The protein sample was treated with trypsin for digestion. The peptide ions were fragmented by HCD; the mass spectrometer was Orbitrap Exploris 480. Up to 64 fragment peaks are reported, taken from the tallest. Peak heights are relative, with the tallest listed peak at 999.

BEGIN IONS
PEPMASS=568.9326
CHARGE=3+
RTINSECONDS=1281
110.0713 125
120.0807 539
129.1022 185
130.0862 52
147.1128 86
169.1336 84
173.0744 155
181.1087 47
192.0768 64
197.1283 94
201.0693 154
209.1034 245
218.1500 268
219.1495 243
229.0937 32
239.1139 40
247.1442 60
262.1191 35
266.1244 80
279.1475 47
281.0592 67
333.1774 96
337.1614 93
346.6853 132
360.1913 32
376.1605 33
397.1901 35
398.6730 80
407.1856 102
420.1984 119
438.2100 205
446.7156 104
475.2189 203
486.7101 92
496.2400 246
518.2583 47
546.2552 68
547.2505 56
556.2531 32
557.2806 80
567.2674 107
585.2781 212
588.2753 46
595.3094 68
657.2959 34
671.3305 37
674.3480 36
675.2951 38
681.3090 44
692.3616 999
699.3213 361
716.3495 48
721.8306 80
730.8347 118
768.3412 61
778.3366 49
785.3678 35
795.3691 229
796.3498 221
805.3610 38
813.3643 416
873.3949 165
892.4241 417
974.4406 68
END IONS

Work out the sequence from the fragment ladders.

With a charge of 3+, the precursor at m/z 568.9326 amounts to 1703.776 Da as a neutral molecule.

Reading the y ions from the C-terminus, with water plus a proton (19.018) as the start:
y1 147.1128: +128.0950 = K
y2 218.1500: +71.0372 = A
y3 333.1774: +115.0274 = D
y4 496.2400: +163.0626 = Y
y5 595.3094: +99.0694 = V
y6 692.3616: +97.0522 = P
y7 795.3691: +103.0075 = C
y8 892.4241: +97.0550 = P
Going from the last y ion to the whole peptide (MH+): 812.36 = an unassigned stretch

b fragments, read from the N-terminus, starting with one proton (1.007):
b2 209.1034: +208.0961 = maybe A + H; order not shown
b3 266.1244: +57.0210 = G
b4 337.1614: +71.0370 = A
b5 438.2100: +101.0486 = T
b6 585.2781: +147.0681 = F
b7 699.3213: +114.0432 = N
b8 813.3643: +114.0430 = N

The steps fix [208.0961 Da]GATFNNPCPVYDAK, where a mass stands for residues that they leave open.

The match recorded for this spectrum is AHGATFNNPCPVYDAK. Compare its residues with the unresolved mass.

Gap 208.0961 -> AH (208.096)
Its calculated mass is 1703.773 Da, and the precursor gives 1703.776.

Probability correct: 99%
Peak assignments:
mz,ion
692.3616,y6
120.0807,F immonium
892.4241,y8
813.3643,b8
699.3213,b7
218.1500,y2
496.2400,y4
209.1034,b2
795.3691,y7
585.2781,b6
438.2100,b5
475.2189,internal PVYD
129.1022,y1-H2O
173.0744,internal PC-CO
201.0693,internal PC
346.6853,y6++
110.0713,H immonium
420.1984,b5-H2O
567.2674,b6-H2O
446.7156,y8++
407.1856,b8++
333.1774,y3
197.1283,internal PV
337.1614,b4
147.1128,y1
169.1336,internal PV-CO
557.2806,a6
398.6730,b8-NH3++
266.1244,b3
595.3094,y5
546.2552,internal PVYDA
130.0862,y1-NH3
778.3366,y7-NH3
181.1087,a2
681.3090,b7-H2O
671.3305,a7
674.3480,y6-H2O
785.3678,a8
262.1191,internal FN
397.1901,internal PCPV
376.1605,internal FNN
229.0937,internal NN
360.1913,internal PVY